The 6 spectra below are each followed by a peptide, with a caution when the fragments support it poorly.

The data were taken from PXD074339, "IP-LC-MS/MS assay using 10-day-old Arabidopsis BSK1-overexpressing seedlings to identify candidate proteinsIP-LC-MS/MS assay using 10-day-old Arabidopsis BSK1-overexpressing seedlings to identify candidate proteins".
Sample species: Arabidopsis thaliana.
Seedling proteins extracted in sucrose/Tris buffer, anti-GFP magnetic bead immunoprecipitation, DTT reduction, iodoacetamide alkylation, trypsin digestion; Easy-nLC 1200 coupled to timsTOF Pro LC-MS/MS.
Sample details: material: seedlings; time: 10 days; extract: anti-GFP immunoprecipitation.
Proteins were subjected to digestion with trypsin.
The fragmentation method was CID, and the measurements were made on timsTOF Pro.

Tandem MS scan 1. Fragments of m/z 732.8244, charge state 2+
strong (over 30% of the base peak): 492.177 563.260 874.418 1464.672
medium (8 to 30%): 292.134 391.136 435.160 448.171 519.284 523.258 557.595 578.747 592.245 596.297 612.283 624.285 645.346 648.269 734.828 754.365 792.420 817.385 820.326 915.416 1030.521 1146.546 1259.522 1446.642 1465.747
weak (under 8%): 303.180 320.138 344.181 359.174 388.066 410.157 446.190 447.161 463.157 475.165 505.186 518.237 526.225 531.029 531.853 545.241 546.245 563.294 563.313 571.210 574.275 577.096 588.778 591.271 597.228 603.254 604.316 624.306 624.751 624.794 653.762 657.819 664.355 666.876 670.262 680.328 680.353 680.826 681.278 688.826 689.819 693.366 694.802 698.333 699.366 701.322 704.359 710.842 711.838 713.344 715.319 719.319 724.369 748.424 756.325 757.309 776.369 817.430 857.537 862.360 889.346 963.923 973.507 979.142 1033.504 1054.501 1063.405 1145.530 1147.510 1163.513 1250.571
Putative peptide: [Carbamidomethyl]-FDDGVGGDNEVQR
Posterior probability: 70%
Precursor neutral mass: 1463.634 Da
Ions assigned: a2 292.134 | y2 303.180 | b3 435.160 | b4 492.177 | b6 648.269 | y7 817.385 | b8 820.326 | b10 1063.405 | y11 1145.530

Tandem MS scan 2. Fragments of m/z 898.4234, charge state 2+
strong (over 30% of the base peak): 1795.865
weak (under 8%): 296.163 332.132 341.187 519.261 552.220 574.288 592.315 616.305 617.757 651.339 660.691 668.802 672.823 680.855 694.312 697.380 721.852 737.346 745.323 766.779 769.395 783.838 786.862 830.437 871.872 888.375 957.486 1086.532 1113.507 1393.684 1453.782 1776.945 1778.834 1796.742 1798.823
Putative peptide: MEAAGIHETTYNSIMK
Posterior probability: 85%
Share of listed intensity explained: 68% | Precursor neutral mass: 1794.832 Da | Peptide ends: one end was not made by the enzyme | Stretches of unproven order: M1-A3, G5-H7, T9-Y11, N12-K16
Ions assigned: b3 332.132 | y5 592.315 | b13-H2O^2+ 694.312 | y8 957.486 | y9 1086.532 | y12 1393.684 | parent 1795.865

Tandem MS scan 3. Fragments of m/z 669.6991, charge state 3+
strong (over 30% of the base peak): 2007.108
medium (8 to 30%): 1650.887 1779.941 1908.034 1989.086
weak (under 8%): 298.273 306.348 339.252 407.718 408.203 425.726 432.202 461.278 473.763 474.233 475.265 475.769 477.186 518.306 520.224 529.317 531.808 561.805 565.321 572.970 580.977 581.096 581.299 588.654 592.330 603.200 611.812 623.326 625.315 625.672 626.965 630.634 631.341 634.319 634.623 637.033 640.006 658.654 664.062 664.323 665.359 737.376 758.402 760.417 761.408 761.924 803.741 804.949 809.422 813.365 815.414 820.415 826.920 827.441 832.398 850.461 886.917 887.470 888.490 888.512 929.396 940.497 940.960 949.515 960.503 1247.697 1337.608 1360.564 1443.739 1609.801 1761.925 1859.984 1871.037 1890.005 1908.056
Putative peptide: VKEGDH[Carbamidomethyl]IIIGQC[Carbamidomethyl]RPLSK
Posterior probability: 40%
Runners-up: VKEGD[Carbamidomethyl]HIIIGQC[Carbamidomethyl]RPLSK (confidence 15%); VKEGD[Carbamidomethyl]HLIIGQC[Carbamidomethyl]RPLSK (confidence 15%)
Precursor neutral mass: 2006.075 Da
Ions assigned, assuming the first: b8^2+ 475.265 | b9^2+ 531.808 | y6 760.417 | b15^2+ 887.470 | y7 888.490 | b8 949.515 | b11 1247.697 | y14 1650.887 | y15-H2O 1761.925 | y15 1779.941 | y16-H2O 1890.005 | y16 1908.034 | parent 2007.108

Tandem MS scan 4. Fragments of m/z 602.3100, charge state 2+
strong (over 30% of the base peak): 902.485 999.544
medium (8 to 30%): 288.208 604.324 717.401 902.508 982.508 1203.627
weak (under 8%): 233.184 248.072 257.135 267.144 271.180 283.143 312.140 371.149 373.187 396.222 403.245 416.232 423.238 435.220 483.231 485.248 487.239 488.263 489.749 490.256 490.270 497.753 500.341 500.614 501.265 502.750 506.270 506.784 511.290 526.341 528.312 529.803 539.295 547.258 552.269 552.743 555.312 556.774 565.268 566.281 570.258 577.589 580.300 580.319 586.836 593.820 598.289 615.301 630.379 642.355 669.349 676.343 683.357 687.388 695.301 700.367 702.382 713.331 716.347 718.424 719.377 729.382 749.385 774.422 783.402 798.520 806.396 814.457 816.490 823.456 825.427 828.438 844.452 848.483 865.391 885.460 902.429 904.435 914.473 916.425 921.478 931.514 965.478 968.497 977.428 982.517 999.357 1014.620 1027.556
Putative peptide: [Carbamidomethyl]-FPGQLNSDLR
Posterior probability: 40%
Precursor neutral mass: 1202.605 Da
Ions assigned: y2-NH3 271.180 | internal-PGQ 283.143 | y2 288.208 | y7^2+ 423.238 | b4 487.239 | y4 490.270 | y6-NH3 700.367 | y6 717.401 | y7-NH3 828.438 | y8-NH3 885.460 | y8 902.485 | b8 916.425 | y9-NH3 982.508 | y9 999.544 | parent 1203.627

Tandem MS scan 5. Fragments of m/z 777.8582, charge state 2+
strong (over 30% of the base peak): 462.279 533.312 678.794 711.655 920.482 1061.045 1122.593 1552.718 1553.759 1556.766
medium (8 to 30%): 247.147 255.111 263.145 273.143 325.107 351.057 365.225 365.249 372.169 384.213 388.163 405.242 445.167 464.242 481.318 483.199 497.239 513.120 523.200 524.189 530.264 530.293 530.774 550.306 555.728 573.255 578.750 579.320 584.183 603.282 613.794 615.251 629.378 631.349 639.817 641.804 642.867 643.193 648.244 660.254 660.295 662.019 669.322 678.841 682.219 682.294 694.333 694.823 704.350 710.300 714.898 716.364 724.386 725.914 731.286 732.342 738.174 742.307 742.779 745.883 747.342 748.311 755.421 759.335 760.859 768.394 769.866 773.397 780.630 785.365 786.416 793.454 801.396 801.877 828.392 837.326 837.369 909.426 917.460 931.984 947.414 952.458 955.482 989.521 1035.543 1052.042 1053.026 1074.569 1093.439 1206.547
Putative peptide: NASC[Carbamidomethyl]TTNC[Carbamidomethyl]LAPFAK
Posterior probability: 80%
Precursor neutral mass: 1553.702 Da
Ions assigned: b3-H2O 255.111 | y3 365.225 | y4 462.279 | y5 533.312 | y6-NH3 629.378 | y11^2+ 641.804 | b7-H2O 731.286 | y8 920.482 | b10 1093.439 | y10 1122.593

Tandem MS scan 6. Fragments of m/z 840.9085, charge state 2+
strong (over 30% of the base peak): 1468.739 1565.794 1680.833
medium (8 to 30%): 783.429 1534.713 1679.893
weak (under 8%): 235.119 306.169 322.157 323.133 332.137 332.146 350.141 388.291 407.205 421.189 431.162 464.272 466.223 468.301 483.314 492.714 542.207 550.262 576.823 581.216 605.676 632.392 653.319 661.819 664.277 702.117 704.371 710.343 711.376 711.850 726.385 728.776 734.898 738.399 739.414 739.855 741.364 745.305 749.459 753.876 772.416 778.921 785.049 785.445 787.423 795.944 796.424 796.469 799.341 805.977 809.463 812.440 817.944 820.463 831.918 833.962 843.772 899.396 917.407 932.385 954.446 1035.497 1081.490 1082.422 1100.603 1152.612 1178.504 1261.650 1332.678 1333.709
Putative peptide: DPHAC[Carbamidomethyl]YSTVFDKLK
Posterior probability: 99%
Share of listed intensity explained: 39% | From protein: Albumin (ALB, P02769) | Residues: 388-401 | Taxon: Bos taurus | Precursor neutral mass: 1679.802 Da | Peptide ends: one end was not made by the enzyme | Stretches of unproven order: Y6-T8, V9-F10, K12-L13
Ions assigned: a3 322.157 | b3-H2O 332.137 | b3 350.141 | y3 388.291 | b4 421.189 | b5 581.216 | y5-H2O 632.392 | y6 749.459 | parent-H2O^2+ 831.918 | y9 1100.603 | b10 1178.504 | y12 1468.739 | b13 1534.713 | y13 1565.794